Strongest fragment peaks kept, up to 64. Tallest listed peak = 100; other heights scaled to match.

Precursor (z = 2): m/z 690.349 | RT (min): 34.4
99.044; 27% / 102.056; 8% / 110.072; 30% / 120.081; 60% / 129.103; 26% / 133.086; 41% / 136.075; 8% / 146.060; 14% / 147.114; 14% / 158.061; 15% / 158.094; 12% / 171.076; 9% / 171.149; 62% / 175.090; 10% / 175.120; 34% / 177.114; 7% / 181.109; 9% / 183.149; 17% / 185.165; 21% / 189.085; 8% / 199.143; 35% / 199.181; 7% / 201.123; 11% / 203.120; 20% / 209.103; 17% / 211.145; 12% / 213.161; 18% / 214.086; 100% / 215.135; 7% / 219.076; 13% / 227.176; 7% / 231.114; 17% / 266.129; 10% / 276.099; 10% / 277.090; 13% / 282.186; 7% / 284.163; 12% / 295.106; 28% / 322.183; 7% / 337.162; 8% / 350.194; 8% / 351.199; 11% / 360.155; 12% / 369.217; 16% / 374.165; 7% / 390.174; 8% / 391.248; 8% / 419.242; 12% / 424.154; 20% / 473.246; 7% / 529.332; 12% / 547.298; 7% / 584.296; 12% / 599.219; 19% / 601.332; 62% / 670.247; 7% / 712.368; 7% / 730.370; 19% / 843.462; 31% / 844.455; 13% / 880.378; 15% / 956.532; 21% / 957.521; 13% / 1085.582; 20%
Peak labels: {"y1 +R": 175.120, "y5": 601.332, "y6 +E": 730.370, "y7 +L": 843.462, "y8 +L": 956.532, "y9 +E": 1085.582, "b2 +FM[+15.9949]": 295.106, "b3 +E": 424.154, "y1-NH3": 158.094, "y3-NH3": 374.165, "y5-NH3": 584.296, "y6-H2O": 712.368, "b2-CH4SO": 231.114, "b3-CH4SO": 360.155, "imm(E)": 102.056, "imm(F)": 120.081}
Proposed peptide: FM[+15.9949]ELLEPLSER
ID confidence: 99%
Modified residues: oxidation on M2
Chemical formula: C61H98N14O20S
Calculated monoisotopic mass: 1378.6803 Da
Share of listed intensity explained: 32%
Backbone bonds with an ion: 6 of 10
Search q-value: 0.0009
From protein: Spectrin beta chain, non-erythrocytic 1 (Sptbn1, Q62261)
Residues: 1467-1477
Species: Mus musculus
Order not fixed by the main ion series: F1-M2, P7-E10

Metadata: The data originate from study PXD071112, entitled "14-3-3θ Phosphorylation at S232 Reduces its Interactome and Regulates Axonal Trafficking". The biological material was derived from Mus musculus. Sample details: material: cerebral cortex; genotype: 14-3-3θ S232D knock-in; sex: female; time: 3 months of age; extract: anti-14-3-3θ immunoprecipitation. Proteins were proteolysed with trypsin. Spectra were acquired by HCD fragmentation; the instrument was LTQ Orbitrap Velos.